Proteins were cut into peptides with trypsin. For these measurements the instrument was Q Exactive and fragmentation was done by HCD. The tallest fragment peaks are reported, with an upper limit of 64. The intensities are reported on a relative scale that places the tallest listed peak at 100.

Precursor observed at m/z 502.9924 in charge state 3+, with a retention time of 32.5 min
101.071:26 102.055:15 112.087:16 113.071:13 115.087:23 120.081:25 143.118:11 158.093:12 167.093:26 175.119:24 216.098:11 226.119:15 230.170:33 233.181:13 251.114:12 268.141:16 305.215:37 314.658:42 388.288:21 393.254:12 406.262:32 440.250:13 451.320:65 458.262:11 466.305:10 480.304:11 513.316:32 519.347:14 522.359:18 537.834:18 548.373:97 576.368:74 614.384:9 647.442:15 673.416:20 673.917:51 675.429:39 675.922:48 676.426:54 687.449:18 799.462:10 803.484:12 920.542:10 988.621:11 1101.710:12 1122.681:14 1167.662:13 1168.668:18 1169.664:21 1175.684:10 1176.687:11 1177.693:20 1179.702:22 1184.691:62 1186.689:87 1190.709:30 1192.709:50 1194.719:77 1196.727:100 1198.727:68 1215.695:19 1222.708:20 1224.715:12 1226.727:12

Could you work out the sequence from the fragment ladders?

The 3+ precursor at m/z 502.9924 corresponds to a neutral mass of 1505.955 Da.

y-ion ladder, read starting at the C-terminus, from H2O plus a proton (19.018):
y1 451.320: +432.302 = K(+304.21)
y2 548.373: +97.053 = P
y? 988.621: +440.248 = an unassigned stretch
y? 1101.710: +113.089 = L/I
Between the last y ion and the whole peptide (MH+): 405.25 = T with the terminal +304.21

Here is the b series, read from the N-terminus and starting from a proton (1.007):
b1 406.262: +405.255 = T with the terminal +304.21
b2 519.347: +113.085 = L/I
b3 576.368: +57.021 = G

Across the two ladders, b 576.368 to the complement of y 548.373: 383.23 = an unassigned stretch

What the steps support is (tmtpro)-TLG<gap 383.23>PK(tmtpro); they leave the rest open. L is written for L/I.

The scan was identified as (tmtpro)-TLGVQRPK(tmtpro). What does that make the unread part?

383.23: VQR, 383.228 by calculation
Calculated mass 1505.954 Da; observed 1505.955 Da.

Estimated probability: 0.99
Explained peaks: {"101.071": "immonium Q", "112.087": "immonium R-NH3", "305.215": "cleaved tag", "406.262": "b1", "451.320": "y1", "466.305": "y5++", "480.304": "b6++", "519.347": "b2", "548.373": "y2", "576.368": "b3", "687.449": "y3-NH3", "988.621": "y6", "1101.710": "y7"}